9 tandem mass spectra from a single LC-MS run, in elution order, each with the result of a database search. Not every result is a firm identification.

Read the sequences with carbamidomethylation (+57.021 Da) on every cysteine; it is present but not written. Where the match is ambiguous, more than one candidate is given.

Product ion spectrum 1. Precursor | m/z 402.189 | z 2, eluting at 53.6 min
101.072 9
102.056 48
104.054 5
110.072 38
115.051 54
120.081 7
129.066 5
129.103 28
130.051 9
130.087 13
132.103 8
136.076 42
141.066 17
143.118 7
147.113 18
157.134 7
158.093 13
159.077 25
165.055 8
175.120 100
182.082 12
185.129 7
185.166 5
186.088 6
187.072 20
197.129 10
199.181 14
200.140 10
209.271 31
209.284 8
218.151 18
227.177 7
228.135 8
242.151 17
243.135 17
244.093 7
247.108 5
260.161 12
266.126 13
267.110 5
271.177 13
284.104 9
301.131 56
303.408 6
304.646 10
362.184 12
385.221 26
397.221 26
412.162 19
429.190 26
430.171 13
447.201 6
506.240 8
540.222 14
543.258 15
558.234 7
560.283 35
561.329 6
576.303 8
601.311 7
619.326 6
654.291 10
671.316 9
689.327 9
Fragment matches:
101.072 → immonium Q
102.056 → immonium E
110.072 → immonium H
115.051 → b2
132.103 → y1
136.076 → immonium Y
242.151 → y2-H2O
243.135 → y2-NH3
244.093 → b3
260.161 → y2
397.221 → y3
412.162 → int(EYH-H2O)
429.190 → int(YHQ)
430.171 → int(EYH)
543.258 → y4-NH3
558.234 → int(EYHQ)
560.283 → y4
671.316 → y5-H2O
689.327 → y5
Shortlist:
1) GGEYHQL - 0.98
Monoisotopic mass: 802.3610 Da; Intensity explained: 39%; Organism: Drosophila melanogaster; Cleavage: one end was not made by the enzyme

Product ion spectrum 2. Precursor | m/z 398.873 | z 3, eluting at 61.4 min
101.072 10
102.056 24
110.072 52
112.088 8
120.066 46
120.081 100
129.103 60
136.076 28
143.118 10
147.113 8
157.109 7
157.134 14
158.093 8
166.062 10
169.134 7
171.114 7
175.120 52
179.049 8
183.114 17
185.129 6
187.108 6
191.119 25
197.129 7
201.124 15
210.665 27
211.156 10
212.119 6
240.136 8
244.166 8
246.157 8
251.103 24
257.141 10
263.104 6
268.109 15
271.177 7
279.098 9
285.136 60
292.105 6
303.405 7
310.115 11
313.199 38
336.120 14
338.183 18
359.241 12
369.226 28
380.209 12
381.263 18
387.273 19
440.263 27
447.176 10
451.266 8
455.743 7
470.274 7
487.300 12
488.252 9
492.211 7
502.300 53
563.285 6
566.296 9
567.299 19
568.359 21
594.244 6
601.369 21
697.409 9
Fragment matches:
102.056 → immonium E
112.088 → immonium R-NH3
120.081 → immonium F
136.076 → immonium Y
157.109 → y1-H2O
158.093 → y1-NH3
175.120 → y1
191.119 → a2
212.119 → y4-NH3++
369.226 → y3
440.263 → y4
488.252 → y8++
568.359 → y5
697.409 → y6
Shortlist:
1) AFDYEKAPPR picked at isotope +1 - 0.99
Monoisotopic mass: 1192.5877 Da; Intensity explained: 31%; Organism: Drosophila melanogaster

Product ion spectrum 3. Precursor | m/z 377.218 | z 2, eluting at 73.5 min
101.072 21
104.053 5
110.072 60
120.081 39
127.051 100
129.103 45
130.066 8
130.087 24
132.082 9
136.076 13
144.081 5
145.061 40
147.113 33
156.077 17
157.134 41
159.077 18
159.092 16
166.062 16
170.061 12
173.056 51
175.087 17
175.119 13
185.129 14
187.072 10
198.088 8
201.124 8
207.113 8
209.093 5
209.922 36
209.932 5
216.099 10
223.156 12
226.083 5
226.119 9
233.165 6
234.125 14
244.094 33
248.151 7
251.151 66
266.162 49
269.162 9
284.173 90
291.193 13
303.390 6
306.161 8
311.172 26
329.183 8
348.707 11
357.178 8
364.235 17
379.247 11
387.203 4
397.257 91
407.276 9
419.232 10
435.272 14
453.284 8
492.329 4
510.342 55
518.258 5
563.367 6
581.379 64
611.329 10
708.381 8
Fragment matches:
110.072 → immonium H
129.103 → y1-H2O
130.087 → y1-NH3
145.061 → a2
147.113 → y1
157.134 → int(AI-CO)
159.077 → int(DA-CO)
173.056 → b2
185.129 → int(AI)
187.072 → int(DA)
216.099 → a3
223.156 → int(IH-CO)
226.083 → b3-H2O
244.094 → b3
251.151 → int(IH)
266.162 → y2-H2O
284.173 → y2
291.193 → y5++
329.183 → a4
348.707 → y6++
357.178 → b4
364.235 → int(IIH)
379.247 → y3-H2O
397.257 → y3
435.272 → int(AIIH)
492.329 → y4-H2O
510.342 → y4
581.379 → y5
Shortlist:
1) GDAIIHK - 0.99
Monoisotopic mass: 752.4181 Da; Intensity explained: 64%; Organism: Drosophila melanogaster; Cleavage: one end was not made by the enzyme

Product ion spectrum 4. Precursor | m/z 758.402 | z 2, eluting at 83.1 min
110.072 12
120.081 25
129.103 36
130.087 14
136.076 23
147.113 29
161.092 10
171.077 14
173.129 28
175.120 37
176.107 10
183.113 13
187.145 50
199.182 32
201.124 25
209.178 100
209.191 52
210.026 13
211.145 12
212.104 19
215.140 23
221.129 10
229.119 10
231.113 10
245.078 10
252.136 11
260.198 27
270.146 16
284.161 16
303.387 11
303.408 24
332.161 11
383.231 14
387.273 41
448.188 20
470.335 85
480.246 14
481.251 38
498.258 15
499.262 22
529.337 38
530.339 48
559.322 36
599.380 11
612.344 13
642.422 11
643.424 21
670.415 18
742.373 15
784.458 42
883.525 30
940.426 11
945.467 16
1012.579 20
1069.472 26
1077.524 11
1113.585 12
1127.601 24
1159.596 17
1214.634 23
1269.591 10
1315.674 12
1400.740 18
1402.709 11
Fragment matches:
129.103 → y1-H2O
130.087 → y1-NH3
147.113 → y1
173.129 → a2
183.113 → b2-H2O
201.124 → b2
260.198 → y2
284.161 → b3-H2O
470.335 → y4
599.380 → y5
670.415 → y6
784.458 → y7
883.525 → y8
1012.579 → y9
1127.601 → y10
1214.634 → y11
1315.674 → y12
1402.709 → y13
Shortlist:
1) ISTSDEVNAEPIIK - 0.99
Monoisotopic mass: 1514.7828 Da; Intensity explained: 31%; Organism: Drosophila melanogaster; Cleavage: one end was not made by the enzyme

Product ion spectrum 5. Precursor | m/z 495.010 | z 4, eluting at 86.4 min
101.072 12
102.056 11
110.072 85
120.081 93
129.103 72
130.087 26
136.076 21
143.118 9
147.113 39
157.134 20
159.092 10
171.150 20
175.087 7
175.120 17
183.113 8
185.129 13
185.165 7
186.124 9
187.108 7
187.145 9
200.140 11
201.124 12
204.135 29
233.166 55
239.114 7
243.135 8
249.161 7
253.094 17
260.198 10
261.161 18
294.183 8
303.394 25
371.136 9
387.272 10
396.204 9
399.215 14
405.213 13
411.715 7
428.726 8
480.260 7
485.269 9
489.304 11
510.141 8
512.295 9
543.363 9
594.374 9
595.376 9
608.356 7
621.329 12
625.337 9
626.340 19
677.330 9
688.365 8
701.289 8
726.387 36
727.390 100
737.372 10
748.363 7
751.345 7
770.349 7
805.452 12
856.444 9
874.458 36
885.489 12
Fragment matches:
101.072 → immonium Q
102.056 → immonium E
110.072 → immonium H
129.103 → y1-H2O
130.087 → y1-NH3
147.113 → y1
186.124 → y2-H2O
187.108 → y2-NH3
204.135 → y2
239.114 → b4-H2O++
253.094 → b2
489.304 → y5
608.356 → y6-H2O
Shortlist:
1) HDNKQNIEQEIHTAIGK picked at isotope +2 - 0.75
2) something else - 0.25

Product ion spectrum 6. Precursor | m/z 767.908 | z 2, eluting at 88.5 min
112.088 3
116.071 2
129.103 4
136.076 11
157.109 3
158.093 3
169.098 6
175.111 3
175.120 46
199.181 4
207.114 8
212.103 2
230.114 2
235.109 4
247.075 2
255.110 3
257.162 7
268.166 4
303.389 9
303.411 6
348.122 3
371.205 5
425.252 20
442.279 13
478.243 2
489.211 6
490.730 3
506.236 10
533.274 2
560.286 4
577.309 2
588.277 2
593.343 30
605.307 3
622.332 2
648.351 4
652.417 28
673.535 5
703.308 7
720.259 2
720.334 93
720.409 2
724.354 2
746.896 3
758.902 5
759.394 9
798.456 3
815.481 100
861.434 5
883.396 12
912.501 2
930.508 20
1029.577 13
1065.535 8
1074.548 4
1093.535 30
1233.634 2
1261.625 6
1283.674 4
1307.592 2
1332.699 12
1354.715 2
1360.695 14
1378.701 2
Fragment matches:
112.088 → immonium R-NH3
136.076 → immonium Y
157.109 → y1-H2O
158.093 → y1-NH3
169.098 → int(PA)
175.120 → y1
207.114 → a2
235.109 → b2
257.162 → y2-NH3
268.166 → int(PAV)
371.205 → int(DRV)
425.252 → y4-NH3
442.279 → y4
478.243 → a4
489.211 → b4-NH3
490.730 → b8++
506.236 → b4
577.309 → a5
588.277 → b5-NH3
593.343 → y10++
605.307 → b5
652.417 → y6
703.308 → b6-NH3
720.334 → b6
758.902 → precursor-H2O++
759.394 → precursor-NH3++
798.456 → y7-NH3
815.481 → y7
883.396 → b7
912.501 → y8-H2O
930.508 → y8
1029.577 → y9
1065.535 → a9
1093.535 → b9
1233.634 → a11
1261.625 → b11
1283.674 → y11-NH3
1332.699 → a12
1354.715 → y12-NH3
1360.695 → b12
Shortlist:
1) YADRVDYPLPAVR - 0.99
Monoisotopic mass: 1533.7940 Da; Intensity explained: 87%; Organism: Drosophila melanogaster; Cleavage: one end was not made by the enzyme

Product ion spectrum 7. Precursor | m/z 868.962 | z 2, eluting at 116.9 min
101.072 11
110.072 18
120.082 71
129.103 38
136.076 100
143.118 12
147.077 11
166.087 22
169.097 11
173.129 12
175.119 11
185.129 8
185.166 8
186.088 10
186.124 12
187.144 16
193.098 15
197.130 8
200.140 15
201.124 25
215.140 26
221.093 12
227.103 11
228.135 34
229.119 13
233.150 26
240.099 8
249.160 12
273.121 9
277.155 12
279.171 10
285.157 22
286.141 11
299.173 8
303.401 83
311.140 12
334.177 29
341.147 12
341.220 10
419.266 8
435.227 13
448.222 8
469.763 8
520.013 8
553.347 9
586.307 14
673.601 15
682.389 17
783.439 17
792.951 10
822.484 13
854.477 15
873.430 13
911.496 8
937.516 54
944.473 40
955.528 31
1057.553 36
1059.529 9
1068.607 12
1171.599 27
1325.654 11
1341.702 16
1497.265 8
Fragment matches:
136.076 → immonium Y
215.140 → y2-H2O
233.150 → y2
273.121 → b3
285.157 → int(NLG)
299.173 → int(AIN)
334.177 → int(LGY)
341.220 → int(INL)
435.227 → y4-H2O
448.222 → int(NLGY)
586.307 → b11++
682.389 → y12++
783.439 → y14++
873.430 → b8
944.473 → b9
1057.553 → b10
1171.599 → b11
1341.702 → b13
Shortlist:
1) NGTTLKEEAINLGYLT - 0.99
Monoisotopic mass: 1735.8992 Da; Intensity explained: 36%; Organism: Drosophila melanogaster; Cleavage: one end was not made by the enzyme

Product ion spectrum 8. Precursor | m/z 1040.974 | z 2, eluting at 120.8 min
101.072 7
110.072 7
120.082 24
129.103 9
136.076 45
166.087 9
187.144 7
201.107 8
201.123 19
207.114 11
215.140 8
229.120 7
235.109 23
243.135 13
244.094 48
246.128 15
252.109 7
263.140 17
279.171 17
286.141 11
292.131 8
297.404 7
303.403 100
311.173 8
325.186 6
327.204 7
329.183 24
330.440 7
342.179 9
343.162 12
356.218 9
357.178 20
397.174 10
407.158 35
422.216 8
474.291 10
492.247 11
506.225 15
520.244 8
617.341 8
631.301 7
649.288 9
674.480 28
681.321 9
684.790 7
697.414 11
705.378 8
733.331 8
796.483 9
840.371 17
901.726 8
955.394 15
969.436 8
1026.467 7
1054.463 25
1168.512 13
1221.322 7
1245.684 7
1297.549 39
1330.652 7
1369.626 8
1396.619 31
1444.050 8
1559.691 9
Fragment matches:
101.072 → immonium Q
110.072 → immonium H
120.082 → immonium F
136.076 → immonium Y
166.087 → y1
244.094 → int(AGD)
279.171 → y2
286.141 → int(GDI)
292.131 → int(YAG)
343.162 → int(VNE)
357.178 → int(AGDI)
407.158 → int(YAGD)
506.225 → int(NEVY)
649.288 → b11++
840.371 → b7
955.394 → b8
1026.467 → a9
1054.463 → b9
1168.512 → b10
1297.549 → b11
1396.619 → b12
1559.691 → b13
Shortlist:
1) LHSNQMEDVNEVYAGDIF - 0.99
Monoisotopic mass: 2079.9208 Da; Intensity explained: 45%; Organism: Drosophila melanogaster; Cleavage: one end was not made by the enzyme

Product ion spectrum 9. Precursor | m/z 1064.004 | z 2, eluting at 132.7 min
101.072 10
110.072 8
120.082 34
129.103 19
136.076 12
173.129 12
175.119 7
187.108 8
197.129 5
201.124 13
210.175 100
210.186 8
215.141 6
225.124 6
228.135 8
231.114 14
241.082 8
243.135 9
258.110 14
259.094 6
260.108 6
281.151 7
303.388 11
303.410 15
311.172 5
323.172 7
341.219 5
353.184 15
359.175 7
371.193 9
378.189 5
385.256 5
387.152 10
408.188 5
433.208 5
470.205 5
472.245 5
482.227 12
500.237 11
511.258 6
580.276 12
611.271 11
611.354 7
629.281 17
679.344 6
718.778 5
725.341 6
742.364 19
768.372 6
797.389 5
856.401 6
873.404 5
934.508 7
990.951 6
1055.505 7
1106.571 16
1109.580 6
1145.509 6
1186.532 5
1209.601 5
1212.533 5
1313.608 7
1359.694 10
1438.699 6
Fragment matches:
101.072 → immonium Q
120.082 → immonium F
136.076 → immonium Y
215.141 → a2
225.124 → b2-H2O
243.135 → b2
258.110 → int(EGA)
281.151 → y2
353.184 → b3-H2O
371.193 → b3
387.152 → int(QEE)
472.245 → a4
482.227 → b4-H2O
500.237 → b4
511.258 → y4-H2O
611.271 → b5-H2O
629.281 → b5
725.341 → b6-NH3
742.364 → b6
873.404 → b7
1145.509 → b10
Shortlist:
1) EIQEEIMTNGPVEGAFTVY - 0.90
Monoisotopic mass: 2125.9878 Da; Intensity explained: 35%; Organism: Drosophila melanogaster; Cleavage: one end was not made by the enzyme

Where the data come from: The sample was obtained from Drosophila melanogaster. Enzyme: trypsin. Fragmentation = HCD.